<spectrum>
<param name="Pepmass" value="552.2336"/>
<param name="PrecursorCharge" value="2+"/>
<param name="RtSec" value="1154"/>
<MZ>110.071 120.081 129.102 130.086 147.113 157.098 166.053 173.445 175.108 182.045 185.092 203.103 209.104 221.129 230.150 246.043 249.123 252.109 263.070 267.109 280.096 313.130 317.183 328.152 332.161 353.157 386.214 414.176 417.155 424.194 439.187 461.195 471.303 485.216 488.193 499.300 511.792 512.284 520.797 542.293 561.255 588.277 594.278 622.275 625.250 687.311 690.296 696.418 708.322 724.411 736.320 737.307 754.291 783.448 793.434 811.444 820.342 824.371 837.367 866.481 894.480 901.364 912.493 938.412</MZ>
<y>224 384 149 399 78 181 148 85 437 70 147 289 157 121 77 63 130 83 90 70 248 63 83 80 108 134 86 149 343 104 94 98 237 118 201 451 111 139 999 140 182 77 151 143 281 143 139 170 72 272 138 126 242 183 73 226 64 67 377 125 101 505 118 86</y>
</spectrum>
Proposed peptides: {"TTFEHAHNM(ox)": "99%"}
Modifications: oxidation on M9; Mass error: +2.2 ppm; Explained intensity: 46%; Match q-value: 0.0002; Organism: Homo sapiens; Order taken from the database: none
Peaks accounted for: 110.071 (imm(H)), 120.081 (imm(F)), 166.053 (y1), 175.108 (a2), 185.092 (b2-H2O), 203.103 (b2), 263.070 (y2-NH3), 280.096 (y2), 313.130 (y5++), 332.161 (b3-H2O), 353.157 (y3-CH4SO), 414.176 (FEH internal), 417.155 (y3), 424.194 (y4-CH4SO), 485.216 (FEHA internal), 488.193 (y4), 561.255 (y5-CH4SO), 625.250 (y5), 687.311 (b6), 690.296 (y6-CH4SO), 754.291 (y6), 824.371 (b7), 837.367 (y7-CH4SO), 901.364 (y7), 938.412 (b8)

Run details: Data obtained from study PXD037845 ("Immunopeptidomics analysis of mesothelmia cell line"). Derived from Homo sapiens. No protease was added before measurement. The measurements were made on Orbitrap Fusion.